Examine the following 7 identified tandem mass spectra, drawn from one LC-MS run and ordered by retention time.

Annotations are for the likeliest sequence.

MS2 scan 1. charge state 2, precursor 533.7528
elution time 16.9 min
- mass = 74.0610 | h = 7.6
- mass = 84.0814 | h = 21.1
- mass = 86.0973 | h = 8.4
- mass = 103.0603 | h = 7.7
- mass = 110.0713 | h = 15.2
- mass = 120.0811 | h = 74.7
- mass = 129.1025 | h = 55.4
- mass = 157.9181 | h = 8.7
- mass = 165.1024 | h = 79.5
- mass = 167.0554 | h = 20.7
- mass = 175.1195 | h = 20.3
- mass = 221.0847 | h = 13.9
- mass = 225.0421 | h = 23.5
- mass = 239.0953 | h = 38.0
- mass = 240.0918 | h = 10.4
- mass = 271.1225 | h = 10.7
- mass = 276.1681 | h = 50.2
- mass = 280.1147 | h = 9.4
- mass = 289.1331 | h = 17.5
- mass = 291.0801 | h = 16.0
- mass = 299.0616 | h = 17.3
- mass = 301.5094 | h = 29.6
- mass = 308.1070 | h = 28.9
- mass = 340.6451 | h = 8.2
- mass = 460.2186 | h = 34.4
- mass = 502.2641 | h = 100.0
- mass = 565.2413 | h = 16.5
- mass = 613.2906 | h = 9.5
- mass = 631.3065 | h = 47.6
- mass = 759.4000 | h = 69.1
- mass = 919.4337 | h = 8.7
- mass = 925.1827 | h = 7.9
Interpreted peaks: 74.0610 [imm(T)], 84.0814 [imm(K-17)], 120.0811 [imm(F)], 175.1195 [y1], 276.1681 [y2], 280.1147 [a2], 289.1331 [internal C[Carbamidomethyl]K], 308.1070 [b2], 460.2186 [y7(2+)], 502.2641 [y4], 565.2413 [b4], 613.2906 [y5-18], 631.3065 [y5], 759.4000 [y6], 919.4337 [y7]
Candidate: FC[Carbamidomethyl]KEPETR
Match confidence: high

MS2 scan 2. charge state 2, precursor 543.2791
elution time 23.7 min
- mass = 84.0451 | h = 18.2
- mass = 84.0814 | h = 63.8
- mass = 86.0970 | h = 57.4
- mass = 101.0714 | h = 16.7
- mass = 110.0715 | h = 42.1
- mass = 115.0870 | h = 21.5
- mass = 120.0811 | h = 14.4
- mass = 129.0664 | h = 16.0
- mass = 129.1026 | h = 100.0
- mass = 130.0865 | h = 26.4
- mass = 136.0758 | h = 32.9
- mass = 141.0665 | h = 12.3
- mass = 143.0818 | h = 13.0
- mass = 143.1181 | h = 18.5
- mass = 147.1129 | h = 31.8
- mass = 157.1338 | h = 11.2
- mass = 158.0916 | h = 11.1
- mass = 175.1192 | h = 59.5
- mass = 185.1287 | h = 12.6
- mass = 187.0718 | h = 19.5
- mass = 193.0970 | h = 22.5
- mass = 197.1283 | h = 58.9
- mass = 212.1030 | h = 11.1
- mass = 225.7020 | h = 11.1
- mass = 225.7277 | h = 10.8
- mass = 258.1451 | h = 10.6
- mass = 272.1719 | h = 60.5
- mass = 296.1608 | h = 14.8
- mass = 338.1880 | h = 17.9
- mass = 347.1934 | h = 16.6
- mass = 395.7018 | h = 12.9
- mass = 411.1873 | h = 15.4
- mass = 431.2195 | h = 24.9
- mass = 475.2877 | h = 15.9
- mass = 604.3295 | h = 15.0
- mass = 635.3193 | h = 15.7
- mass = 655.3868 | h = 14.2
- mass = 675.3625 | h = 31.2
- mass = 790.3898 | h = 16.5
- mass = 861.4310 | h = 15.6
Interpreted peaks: 84.0451 [a1], 84.0814 [imm(K-17)], 86.0970 [imm(L/I)], 101.0714 [imm(Q)], 129.1026 [y1-18], 130.0865 [y1-17], 147.1129 [y1], 197.1283 [a2], 258.1451 [y2-18], 296.1608 [b3], 338.1880 [y6(2+)], 347.1934 [y3], 395.7018 [y7(2+)], 411.1873 [b4], 431.2195 [y8(2+)], 475.2877 [y4], 604.3295 [y5], 675.3625 [y6], 790.3898 [y7], 861.4310 [y8]
Candidate: [Gln->pyro-Glu]-QIADAEKAEK
Match confidence: high

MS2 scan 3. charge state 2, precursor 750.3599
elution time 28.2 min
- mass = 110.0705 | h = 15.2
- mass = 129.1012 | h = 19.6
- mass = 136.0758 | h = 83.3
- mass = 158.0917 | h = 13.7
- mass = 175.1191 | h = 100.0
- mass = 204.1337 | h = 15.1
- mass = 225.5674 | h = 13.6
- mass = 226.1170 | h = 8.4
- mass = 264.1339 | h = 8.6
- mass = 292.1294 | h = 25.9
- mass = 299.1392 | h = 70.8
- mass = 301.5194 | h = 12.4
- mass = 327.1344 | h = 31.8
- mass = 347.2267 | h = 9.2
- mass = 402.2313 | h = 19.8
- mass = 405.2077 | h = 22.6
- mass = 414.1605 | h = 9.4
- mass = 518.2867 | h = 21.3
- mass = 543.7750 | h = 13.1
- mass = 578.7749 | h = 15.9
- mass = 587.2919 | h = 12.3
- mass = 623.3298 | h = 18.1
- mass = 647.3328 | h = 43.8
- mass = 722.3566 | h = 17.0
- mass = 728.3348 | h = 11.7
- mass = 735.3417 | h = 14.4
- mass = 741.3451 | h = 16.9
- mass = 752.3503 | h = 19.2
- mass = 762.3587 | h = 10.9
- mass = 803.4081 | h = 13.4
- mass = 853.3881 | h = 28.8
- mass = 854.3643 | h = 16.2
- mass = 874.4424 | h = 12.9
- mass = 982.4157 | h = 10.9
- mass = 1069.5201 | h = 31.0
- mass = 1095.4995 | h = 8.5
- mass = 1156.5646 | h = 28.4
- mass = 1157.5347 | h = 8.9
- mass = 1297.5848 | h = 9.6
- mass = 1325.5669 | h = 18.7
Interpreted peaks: 136.0758 [imm(Y)], 158.0917 [y1-17], 175.1191 [y1], 299.1392 [a2], 327.1344 [b2], 405.2077 [y3], 414.1605 [b3], 518.2867 [y4], 543.7750 [y9(2+)], 578.7749 [y10-17(2+)], 587.2919 [y10(2+)], 647.3328 [y5], 741.3451 [prec-18(2+)], 762.3587 [y6], 853.3881 [b7], 982.4157 [b8], 1069.5201 [y9-17], 1095.4995 [b9], 1156.5646 [y10-17], 1325.5669 [b11]
Candidate: YYSPARDELTER
Match confidence: high

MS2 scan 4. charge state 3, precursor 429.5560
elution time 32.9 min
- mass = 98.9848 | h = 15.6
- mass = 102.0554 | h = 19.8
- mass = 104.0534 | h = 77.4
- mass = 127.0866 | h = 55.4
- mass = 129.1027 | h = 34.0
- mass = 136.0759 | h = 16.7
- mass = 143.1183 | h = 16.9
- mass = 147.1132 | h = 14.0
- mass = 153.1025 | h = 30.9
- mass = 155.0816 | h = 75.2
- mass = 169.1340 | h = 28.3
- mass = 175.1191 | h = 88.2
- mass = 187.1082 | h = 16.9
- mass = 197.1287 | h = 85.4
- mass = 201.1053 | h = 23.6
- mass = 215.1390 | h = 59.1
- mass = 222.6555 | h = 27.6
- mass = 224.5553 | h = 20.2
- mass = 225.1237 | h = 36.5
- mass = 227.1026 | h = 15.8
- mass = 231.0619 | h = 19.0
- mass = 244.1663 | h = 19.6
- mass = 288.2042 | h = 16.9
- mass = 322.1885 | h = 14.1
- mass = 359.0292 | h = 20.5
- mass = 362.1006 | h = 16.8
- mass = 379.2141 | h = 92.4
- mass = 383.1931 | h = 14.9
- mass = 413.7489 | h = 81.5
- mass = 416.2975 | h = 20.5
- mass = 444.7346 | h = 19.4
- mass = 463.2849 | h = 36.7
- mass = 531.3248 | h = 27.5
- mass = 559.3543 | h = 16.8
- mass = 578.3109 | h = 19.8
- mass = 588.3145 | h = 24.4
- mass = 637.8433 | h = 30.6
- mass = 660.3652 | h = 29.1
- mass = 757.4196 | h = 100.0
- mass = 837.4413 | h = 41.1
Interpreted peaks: 104.0534 [imm(M)], 175.1191 [y1], 222.6555 [y3(2+)], 362.1006 [b3], 383.1931 [internal PVAD], 413.7489 [y7(2+)], 463.2849 [y8(2+)], 578.3109 [y10(2+)]
Candidate: MDDVPVADIRR
Match confidence: high

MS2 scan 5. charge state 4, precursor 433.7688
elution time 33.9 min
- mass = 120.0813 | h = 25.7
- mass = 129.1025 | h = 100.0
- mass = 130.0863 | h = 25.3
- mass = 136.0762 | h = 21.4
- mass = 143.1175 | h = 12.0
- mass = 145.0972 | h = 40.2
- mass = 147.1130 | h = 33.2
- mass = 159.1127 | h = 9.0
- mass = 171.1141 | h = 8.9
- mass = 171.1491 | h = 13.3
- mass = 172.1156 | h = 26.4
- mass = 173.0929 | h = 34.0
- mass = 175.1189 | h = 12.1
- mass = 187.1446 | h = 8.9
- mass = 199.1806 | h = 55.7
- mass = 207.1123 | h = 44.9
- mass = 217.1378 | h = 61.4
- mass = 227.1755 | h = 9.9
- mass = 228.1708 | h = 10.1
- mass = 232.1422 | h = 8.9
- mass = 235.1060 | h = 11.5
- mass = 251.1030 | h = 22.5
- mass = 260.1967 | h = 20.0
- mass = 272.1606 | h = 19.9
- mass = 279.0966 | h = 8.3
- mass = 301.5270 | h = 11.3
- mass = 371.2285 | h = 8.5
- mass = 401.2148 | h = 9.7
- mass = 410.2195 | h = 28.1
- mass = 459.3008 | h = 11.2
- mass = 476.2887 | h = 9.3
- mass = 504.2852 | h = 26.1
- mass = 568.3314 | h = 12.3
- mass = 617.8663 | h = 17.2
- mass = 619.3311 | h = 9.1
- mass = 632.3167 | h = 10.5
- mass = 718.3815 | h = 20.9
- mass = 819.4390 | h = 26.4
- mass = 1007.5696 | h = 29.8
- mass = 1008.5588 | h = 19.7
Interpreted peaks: 129.1025 [y1-18], 130.0863 [y1-17], 147.1130 [y1], 199.1806 [a2], 227.1755 [b2], 260.1967 [y2], 272.1606 [internal TAV], 371.2285 [y3-18], 504.2852 [y8(2+)], 568.3314 [y9(2+)], 617.8663 [y10(2+)], 619.3311 [internal PHRLD], 1007.5696 [y8]
Candidate: LITAVVKPHRLDEIK
Match confidence: fairly high

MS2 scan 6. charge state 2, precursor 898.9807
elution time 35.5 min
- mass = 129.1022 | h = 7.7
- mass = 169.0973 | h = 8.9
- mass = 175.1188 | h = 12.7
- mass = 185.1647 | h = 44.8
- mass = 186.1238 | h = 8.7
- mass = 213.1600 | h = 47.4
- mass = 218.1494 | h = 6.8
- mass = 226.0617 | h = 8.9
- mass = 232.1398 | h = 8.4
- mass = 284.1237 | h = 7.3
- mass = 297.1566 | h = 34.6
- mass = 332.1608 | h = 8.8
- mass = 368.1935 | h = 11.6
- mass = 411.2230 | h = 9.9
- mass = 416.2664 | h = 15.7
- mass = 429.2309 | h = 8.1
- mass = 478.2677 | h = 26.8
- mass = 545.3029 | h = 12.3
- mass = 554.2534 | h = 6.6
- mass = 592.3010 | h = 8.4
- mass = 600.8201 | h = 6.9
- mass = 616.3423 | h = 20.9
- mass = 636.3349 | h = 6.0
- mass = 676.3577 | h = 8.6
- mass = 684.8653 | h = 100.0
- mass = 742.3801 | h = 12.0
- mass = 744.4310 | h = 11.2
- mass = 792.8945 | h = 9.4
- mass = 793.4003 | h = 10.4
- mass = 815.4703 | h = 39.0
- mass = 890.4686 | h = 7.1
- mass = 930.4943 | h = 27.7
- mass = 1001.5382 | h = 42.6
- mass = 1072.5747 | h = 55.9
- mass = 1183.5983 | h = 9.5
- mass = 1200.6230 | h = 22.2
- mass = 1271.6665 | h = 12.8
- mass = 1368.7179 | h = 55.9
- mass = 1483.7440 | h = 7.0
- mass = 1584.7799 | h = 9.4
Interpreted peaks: 169.0973 [internal PA], 175.1188 [y1], 185.1647 [a2], 213.1600 [b2], 232.1398 [y2], 284.1237 [internal DPA], 297.1566 [internal PAQ], 368.1935 [internal PAQA], 411.2230 [b4-18], 416.2664 [y4], 429.2309 [b4], 545.3029 [y5], 554.2534 [internal PAQAAD], 592.3010 [y12-17(2+)], 600.8201 [y12(2+)], 616.3423 [y6], 636.3349 [y13(2+)], 676.3577 [y14-17(2+)], 684.8653 [y14(2+)], 742.3801 [y15(2+)], 744.4310 [y7], 792.8945 [y16(2+)], 793.4003 [y16(2+) iso1], 815.4703 [y8], 890.4686 [prec-17(2+)], 930.4943 [y9], 1001.5382 [y10], 1072.5747 [y11], 1183.5983 [y12-17], 1200.6230 [y12], 1271.6665 [y13], 1368.7179 [y14], 1483.7440 [y15], 1584.7799 [y16]
Candidate: VLTDPAQAADAKAELAGR
Match confidence: high

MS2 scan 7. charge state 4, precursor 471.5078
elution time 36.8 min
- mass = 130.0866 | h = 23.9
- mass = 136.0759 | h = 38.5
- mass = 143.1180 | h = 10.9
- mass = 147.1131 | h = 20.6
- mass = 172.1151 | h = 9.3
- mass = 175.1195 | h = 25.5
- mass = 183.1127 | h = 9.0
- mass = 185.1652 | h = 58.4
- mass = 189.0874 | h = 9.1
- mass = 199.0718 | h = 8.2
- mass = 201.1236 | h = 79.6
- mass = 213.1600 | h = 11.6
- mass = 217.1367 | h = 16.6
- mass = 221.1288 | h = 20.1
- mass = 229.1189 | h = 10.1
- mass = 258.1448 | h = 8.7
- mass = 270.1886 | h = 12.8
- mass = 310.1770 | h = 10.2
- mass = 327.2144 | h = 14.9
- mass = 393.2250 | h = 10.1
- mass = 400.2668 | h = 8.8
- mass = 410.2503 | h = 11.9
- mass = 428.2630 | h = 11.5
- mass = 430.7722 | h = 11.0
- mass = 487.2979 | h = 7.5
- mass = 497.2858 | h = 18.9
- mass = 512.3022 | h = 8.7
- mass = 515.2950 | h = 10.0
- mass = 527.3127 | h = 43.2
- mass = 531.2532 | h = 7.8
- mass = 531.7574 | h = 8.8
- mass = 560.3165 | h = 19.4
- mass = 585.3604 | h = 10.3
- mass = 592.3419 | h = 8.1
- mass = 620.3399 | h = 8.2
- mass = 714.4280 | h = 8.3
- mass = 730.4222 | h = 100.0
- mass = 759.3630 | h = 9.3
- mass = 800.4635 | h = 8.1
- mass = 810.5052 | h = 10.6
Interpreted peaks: 130.0866 [y1-17], 136.0759 [imm(Y)], 147.1131 [y1], 189.0874 [internal TS], 310.1770 [y2], 327.2144 [b3], 400.2668 [a4], 410.2503 [b4-18], 428.2630 [b4], 430.7722 [y7(2+)], 487.2979 [a5], 497.2858 [b5-18], 512.3022 [y8(2+)], 515.2950 [b5], 620.3399 [y10(2+)], 730.4222 [y6-17], 759.3630 [b7]
Candidate: RIGTSEDTYIRPLAYK
Match confidence: high

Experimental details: The origin of the sample is Streptomyces peucetius subsp. caesius. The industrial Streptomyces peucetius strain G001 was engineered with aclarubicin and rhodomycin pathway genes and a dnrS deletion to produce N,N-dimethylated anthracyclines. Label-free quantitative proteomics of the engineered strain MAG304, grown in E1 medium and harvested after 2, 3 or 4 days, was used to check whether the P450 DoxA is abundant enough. Biomass lysed in SDS buffer, chloroform-methanol precipitation, RapiGest, DTT/iodoacetamide, trypsin digestion, StageTip C18 desalting; nanoLC (HSS T3 C18) on Q Exactive HF, positive DDA, MaxQuant LFQ. The sample was digested using trypsin. Acquisition: HCD on Q Exactive HF.